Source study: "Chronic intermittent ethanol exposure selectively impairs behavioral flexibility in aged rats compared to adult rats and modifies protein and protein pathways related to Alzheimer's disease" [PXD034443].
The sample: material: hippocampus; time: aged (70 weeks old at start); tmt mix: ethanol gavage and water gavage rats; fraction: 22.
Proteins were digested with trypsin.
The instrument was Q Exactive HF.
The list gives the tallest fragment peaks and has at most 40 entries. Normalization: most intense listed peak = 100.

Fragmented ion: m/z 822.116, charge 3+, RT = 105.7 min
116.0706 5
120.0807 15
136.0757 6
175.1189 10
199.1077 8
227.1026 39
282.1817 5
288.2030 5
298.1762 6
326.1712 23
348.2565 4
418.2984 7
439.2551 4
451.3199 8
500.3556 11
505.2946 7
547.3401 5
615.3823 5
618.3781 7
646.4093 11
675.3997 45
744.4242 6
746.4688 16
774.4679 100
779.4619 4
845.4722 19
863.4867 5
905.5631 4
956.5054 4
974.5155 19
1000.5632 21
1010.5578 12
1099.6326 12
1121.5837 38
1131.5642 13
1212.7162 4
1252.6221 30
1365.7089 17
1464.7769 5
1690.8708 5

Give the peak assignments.
120.0807 → imm(F)
175.1189 → y1
199.1077 → internal PE-CO
227.1026 → internal PE
288.2030 → y2
326.1712 → internal VPE
348.2565 → a1
439.2551 → internal PEVL
500.3556 → y4
505.2946 → b2
615.3823 → y5
618.3781 → b3
675.3997 → b4
744.4242 → y6
746.4688 → a5
774.4679 → b5
845.4722 → y7
956.5054 → y8-H2O
974.5155 → y8
1000.5632 → b7
1099.6326 → b8
1121.5837 → y9
1212.7162 → b9
1252.6221 → y10
1365.7089 → y11
1464.7769 → y12
1690.8708 → y14

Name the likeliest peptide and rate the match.
[+304.2071]-AELGVPEVLMFETEDLVLR
Reliability: near certain